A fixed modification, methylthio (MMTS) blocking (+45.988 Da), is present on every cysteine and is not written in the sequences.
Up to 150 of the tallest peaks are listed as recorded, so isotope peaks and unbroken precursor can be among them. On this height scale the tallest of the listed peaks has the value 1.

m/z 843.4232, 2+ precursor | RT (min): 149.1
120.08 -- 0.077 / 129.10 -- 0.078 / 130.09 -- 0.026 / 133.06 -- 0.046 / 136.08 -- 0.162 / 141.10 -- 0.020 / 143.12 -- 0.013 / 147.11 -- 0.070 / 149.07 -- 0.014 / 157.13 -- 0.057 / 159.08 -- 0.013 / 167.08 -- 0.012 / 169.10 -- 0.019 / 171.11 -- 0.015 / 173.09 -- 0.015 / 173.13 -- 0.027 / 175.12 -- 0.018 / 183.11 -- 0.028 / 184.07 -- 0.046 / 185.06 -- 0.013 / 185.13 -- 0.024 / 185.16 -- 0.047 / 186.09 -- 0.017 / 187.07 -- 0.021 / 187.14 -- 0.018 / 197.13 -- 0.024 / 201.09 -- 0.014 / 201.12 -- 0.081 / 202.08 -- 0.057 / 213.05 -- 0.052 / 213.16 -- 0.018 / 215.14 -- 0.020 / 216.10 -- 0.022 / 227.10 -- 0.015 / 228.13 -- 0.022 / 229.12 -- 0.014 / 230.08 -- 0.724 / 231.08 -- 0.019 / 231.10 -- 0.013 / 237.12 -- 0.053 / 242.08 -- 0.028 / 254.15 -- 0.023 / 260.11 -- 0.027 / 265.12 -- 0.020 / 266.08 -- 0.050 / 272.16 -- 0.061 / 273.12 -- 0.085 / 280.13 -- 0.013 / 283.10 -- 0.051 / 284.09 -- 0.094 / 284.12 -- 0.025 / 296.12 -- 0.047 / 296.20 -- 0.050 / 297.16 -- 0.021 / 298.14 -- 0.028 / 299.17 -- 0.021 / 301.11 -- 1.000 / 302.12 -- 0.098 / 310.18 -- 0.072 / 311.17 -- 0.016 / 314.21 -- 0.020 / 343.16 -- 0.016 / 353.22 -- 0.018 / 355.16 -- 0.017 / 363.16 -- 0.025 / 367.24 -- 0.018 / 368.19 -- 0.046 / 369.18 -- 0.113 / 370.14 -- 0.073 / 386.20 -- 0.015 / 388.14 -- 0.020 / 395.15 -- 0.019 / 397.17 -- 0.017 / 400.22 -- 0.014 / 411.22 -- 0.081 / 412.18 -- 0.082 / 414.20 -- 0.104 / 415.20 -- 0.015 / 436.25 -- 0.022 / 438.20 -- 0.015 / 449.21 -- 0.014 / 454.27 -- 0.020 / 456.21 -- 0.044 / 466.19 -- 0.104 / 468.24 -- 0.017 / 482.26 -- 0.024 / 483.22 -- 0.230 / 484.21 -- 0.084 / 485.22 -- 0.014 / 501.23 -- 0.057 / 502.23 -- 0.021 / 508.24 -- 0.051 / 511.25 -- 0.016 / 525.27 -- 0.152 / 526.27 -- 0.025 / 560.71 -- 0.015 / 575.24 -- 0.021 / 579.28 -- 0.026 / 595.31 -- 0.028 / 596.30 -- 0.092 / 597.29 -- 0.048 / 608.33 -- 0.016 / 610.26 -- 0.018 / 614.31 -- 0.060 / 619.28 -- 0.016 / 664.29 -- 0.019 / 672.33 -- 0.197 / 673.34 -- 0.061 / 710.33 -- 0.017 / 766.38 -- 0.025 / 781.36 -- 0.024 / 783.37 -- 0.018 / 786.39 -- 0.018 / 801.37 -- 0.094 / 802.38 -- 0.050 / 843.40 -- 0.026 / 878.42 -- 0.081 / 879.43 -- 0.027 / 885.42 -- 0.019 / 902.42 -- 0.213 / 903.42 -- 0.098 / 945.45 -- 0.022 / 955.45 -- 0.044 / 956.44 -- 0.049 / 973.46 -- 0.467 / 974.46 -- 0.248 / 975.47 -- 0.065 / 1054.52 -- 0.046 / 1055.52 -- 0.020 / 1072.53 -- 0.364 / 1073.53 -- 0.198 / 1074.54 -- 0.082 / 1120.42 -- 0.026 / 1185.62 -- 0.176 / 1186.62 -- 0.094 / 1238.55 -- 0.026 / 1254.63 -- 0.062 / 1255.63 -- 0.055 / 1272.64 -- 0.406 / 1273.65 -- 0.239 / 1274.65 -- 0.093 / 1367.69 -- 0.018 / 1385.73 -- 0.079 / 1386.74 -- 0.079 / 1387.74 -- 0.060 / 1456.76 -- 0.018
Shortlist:
  NDALSLVATEFNTYK	0.99
PTMs: none
Molecular formula: C75H116N18O26
Calculated mass: 1684.8308 Da
Error: +0.6 ppm
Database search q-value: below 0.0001
Taxon: Saccharomyces cerevisiae
Residues the ladder does not order: none
Peak annotations: 301.11 [b3] | 230.08 [b2] | 973.46 [y8] | 1272.64 [y11] | 1072.53 [y9] | 974.46 [y8 iso1] | 1273.65 [y11 iso1] | 483.22 [b5-H2O] | 902.42 [y7] | 1073.53 [y9 iso1] | 672.33 [y5] | 1185.62 [y10] | 136.08 [Y immonium] | 525.27 [y4] | 414.20 [b4] | 302.12 [b3 iso1] | 903.42 [y7 iso1] | 1186.62 [y10 iso1] | 801.37 [y6] | 284.09 [b3-NH3] | 1274.65 [y11 iso2] | 596.30 [b6-H2O] | 273.12 [a3] | 484.21 [b5-NH3] | 1074.54 [y9 iso2] | 411.22 [y3] | 201.12 [int. LS] | 1386.74 [y12 iso1] | 1385.73 [y12] | 129.10 [y1-H2O] | 120.08 [F immonium] | 310.18 [y2] | 147.11 [y1] | 975.47 [y8 iso2] | 1254.63 [y11-H2O] | 673.34 [y5 iso1] | 272.16 [int. ALS] | 1387.74 [y12 iso2] | 614.31 [b6] | 157.13 [int. AL-CO] | 501.23 [b5] | 202.08 [a2] | 1255.63 [y11-H2O iso1] | 237.12 [int. TY-CO] | 213.05 [b2-NH3] | 508.24 [y4-NH3] | 283.10 [b3-H2O] | 296.20 [int. LSL-H2O] | 956.44 [y8-NH3] | 185.16 [int. LV-CO] | 1054.52 [y9-H2O] | 955.45 [y8-H2O] | 183.11 [int. LS-H2O] | 173.13 [int. LS-CO] | 130.09 [y1-NH3] | 526.27 [y4 iso1] | 363.16 [int. FNT] | 185.13 [int. AL] | 254.15 [int. ALS-H2O] | 216.10 [int. NT] | 502.23 [b5 iso1] | 187.07 [int. DA] | 314.21 [int. LSL] | 1055.52 [y9-H2O iso1] | 265.12 [int. TY] | 231.08 [b2 iso1] | 786.39 [y14++] | 1456.76 [y13] | 213.16 [int. LV] | 783.37 [y6-H2O] | 397.17 [b4-NH3] | 415.20 [b4 iso1] | 386.20 [a4] | 171.11 [int. VA] | 173.09 [int. AT] | 143.12 [int. VA-CO] | 159.08 [int. DA-CO]

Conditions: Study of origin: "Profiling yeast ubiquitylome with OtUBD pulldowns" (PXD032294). The biological material was derived from Saccharomyces cerevisiae. Conditions of this sample: material: whole cell lysate, affinity pulldown eluate; medium: YPD; time: mid-exponential phase. The protease here was trypsin. Acquired on Q Exactive.